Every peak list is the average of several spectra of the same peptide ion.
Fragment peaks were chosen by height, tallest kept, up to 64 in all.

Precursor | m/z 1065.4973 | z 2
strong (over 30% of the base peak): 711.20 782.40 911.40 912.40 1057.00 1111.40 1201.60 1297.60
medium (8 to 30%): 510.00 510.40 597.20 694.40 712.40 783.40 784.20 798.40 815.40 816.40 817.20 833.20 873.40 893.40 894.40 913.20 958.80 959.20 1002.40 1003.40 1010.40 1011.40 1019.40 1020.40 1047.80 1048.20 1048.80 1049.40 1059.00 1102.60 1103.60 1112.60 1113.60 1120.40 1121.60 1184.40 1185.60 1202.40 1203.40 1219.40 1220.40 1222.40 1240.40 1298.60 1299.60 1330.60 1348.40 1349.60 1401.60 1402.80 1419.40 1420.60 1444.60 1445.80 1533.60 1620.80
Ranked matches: {"NVLTEEFGETVEANSSFEK": 0.99}
PTMs: none | Molecular formula: C92H140N22O36 | Calculated mass: 2128.9801 Da | Intensity explained: 69% | Order taken from the database: N1-E6, S16-K19
Peak assignments: 911.40: y8+, 782.40: y7+, 912.40: y8+ iso1, 1297.60: y12+, 1201.60: b11-H2O+, 711.20: y6+, 1111.40: y10+, 1010.40: y9+, 1112.60: y10+ iso1, 1298.60: y12+ iso1, 1202.40: b11-H2O+ iso1, 1348.40: b12+, 597.20: y5+, 1219.40: b11+, 783.40: y7+ iso1, 1533.60: b14+, 510.00: y4+, 1002.40: b9-NH3+, 1019.40: b9+, 1349.60: b12+ iso1, 1220.40: b11+ iso1, 1120.40: b10+, 1011.40: y9+ iso1, 1240.40: y11+, 816.40: b7-NH3+, 1444.60: y13+, 1419.40: b13+, 1330.60: b12-H2O+, 1620.80: b15+, 894.40: y8-NH3+, 1003.40: b9-NH3+ iso1, 893.40: y8-H2O+ or y16-H2O++, 833.20: b7+, 1401.60: b13-H2O+, 815.40: b7-H2O+, 1420.60: b13+ iso1, 1121.60: b10+ iso1, 873.40: b8-NH3+

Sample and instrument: Organism: Danio rerio. The method of fragmentation was CID. Low-resolution MS/MS; allow 0.5 m/z on fragment masses.